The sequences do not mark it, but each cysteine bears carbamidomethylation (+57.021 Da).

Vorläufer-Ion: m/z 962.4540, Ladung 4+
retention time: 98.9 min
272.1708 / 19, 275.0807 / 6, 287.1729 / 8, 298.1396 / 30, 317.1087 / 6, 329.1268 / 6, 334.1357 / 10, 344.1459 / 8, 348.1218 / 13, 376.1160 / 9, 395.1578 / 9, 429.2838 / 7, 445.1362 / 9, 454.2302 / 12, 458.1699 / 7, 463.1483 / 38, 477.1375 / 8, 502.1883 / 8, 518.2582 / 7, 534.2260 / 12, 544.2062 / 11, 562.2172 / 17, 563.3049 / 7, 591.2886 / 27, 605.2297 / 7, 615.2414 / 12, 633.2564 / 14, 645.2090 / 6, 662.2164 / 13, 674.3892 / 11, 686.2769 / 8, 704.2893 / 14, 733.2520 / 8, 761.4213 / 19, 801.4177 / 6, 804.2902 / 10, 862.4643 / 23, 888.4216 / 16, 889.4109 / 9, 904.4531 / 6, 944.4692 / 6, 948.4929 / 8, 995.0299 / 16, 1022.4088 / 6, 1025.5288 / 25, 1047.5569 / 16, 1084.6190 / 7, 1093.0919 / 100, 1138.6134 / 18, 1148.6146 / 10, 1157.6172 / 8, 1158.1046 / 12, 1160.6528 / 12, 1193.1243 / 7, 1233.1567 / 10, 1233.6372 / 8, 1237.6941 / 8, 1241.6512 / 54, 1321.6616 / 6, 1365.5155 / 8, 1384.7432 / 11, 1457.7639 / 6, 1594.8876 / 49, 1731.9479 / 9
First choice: SMEDVAAGQSDNCPAEPVGAEHPLFVLYTSGSTGKPK
Match confidence: very high, 99%
Modified residues: only the fixed ones; Elemental formula: C165H256N44O58S2; Monoisotopic mass: 3845.7877 Da; Backbone bonds with an ion: 21 of 36; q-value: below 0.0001; Source protein: Acetyl-coenzyme A synthetase (acsA, Q1LL27); Protein positions: 242-278
Annotated peaks: NC internal 275.0807 | TGK internal 287.1729 | PAE internal 298.1396 | SDN internal 317.1087 | CPA internal 329.1268 | EDV internal 344.1459 | b3 348.1218 | MED internal 376.1160 | y4 429.2838 | b4-18 445.1362 | PVGAE internal 454.2302 | CPAE internal 458.1699 | b4 463.1483 | SDNC internal 477.1375 | a5 534.2260 | b5-18 544.2062 | b5 562.2172 | PVGAEH internal 591.2886 | b6-18 615.2414 | b6 633.2564 | y7 674.3892 | b7-18 686.2769 | b7 704.2893 | y8 761.4213 | y9 862.4643 | y19(2+) 995.0299 | y10 1025.5288 | y21(2+) 1093.0919 | y11 1138.6134 | y22-18(2+) 1148.6146 | y22(2+) 1157.6172 | y23(2+) 1193.1243 | y24-17(2+) 1233.1567 | y12 1237.6941 | y24(2+) 1241.6512 | y25(2+) 1321.6616 | b13 1365.5155 | y13 1384.7432 | y15 1594.8876 | y16 1731.9479

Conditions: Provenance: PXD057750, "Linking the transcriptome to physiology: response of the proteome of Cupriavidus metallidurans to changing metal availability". Taxonomy: Cupriavidus metallidurans CH34. Recorded for this sample: medium: Tris-buffered mineral salt medium with sodium gluconate. Protease for the digest: trypsin. Instrument and fragmentation method: Orbitrap Exploris 480, HCD.